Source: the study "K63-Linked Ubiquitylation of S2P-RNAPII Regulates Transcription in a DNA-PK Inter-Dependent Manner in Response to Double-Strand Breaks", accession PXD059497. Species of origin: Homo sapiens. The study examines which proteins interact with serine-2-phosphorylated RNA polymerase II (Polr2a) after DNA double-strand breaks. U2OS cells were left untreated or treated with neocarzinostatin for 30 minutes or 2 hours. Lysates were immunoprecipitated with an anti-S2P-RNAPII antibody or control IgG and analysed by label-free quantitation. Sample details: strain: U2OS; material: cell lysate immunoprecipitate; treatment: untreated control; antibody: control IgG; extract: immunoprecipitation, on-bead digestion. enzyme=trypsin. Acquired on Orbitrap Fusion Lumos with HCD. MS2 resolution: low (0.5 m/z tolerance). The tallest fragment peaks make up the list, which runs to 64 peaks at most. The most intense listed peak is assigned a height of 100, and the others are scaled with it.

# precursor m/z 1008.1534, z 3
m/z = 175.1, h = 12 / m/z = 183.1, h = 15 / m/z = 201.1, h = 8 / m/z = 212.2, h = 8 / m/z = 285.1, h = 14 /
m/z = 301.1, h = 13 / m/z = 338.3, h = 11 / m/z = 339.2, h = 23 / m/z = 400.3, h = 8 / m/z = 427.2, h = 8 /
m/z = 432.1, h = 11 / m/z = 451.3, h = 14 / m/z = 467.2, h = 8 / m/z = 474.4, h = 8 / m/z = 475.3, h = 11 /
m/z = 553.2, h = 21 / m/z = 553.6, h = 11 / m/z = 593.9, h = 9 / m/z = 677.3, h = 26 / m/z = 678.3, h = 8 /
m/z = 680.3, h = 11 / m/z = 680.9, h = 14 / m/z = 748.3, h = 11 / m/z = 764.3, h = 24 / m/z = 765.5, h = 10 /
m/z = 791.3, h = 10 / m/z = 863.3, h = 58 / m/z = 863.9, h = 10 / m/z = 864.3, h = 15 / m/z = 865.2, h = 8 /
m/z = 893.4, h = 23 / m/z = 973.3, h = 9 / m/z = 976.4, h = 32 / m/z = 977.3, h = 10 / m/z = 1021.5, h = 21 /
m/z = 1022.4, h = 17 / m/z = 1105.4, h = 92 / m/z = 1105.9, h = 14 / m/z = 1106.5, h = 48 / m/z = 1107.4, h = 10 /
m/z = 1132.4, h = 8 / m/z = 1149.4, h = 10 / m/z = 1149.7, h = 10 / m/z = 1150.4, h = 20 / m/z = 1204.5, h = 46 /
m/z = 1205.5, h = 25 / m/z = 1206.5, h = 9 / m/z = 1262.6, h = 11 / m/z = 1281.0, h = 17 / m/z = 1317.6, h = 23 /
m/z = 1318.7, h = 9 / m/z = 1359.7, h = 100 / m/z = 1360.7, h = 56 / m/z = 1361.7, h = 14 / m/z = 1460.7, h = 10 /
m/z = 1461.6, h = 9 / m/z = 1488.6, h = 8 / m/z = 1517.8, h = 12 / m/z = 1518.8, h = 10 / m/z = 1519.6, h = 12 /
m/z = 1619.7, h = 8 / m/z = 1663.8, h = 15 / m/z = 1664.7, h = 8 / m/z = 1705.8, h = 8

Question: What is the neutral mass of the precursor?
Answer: Using (m/z − 1.00728) × 3, the mass is 3021.438 Da.

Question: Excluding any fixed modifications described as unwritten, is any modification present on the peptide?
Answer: Modified: yes (carbamidomethylation on C5).

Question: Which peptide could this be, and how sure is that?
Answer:
#1 RQTSC[Carbamidomethyl]DDIEVLSTGTPLQQESPELYR - 0.99

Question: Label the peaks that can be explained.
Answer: 175.1 y1, 285.1 b2, 338.3 y2, 339.2 y5(2+), 432.1 b7(2+), 451.3 y3, 553.2 b9(2+), 677.3 y5, 678.3 y5 iso1, 680.3 y11(2+), 748.3 b6, 764.3 y6, 863.3 b7, 893.4 y7, 976.4 b8, 977.3 b8 iso1, 1021.5 y8, 1022.4 y8 iso1, 1105.4 b9, 1132.4 y9-NH3, 1204.5 b10, 1205.5 b10 iso1, 1262.6 y10, 1317.6 b11, 1318.7 b11 iso1, 1359.7 y11, 1360.7 y11 iso1, 1460.7 y12, 1461.6 y12 iso1, 1488.6 b13-NH3, 1517.8 y13, 1518.8 y13 iso1, 1663.8 b15, 1664.7 b15 iso1, 1705.8 y15

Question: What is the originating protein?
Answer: Junctophilin-3 (JPH3, Q8WXH2), residues 437 to 462.

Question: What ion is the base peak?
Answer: The peak at m/z 1359.7 is assigned to y11, which represents the last 11 residues (PLQQESPELYR), charge 1+.

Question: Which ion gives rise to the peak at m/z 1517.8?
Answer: It is y13 at m/z 1517.8: the last 13 residues (GTPLQQESPELYR), charge 1+.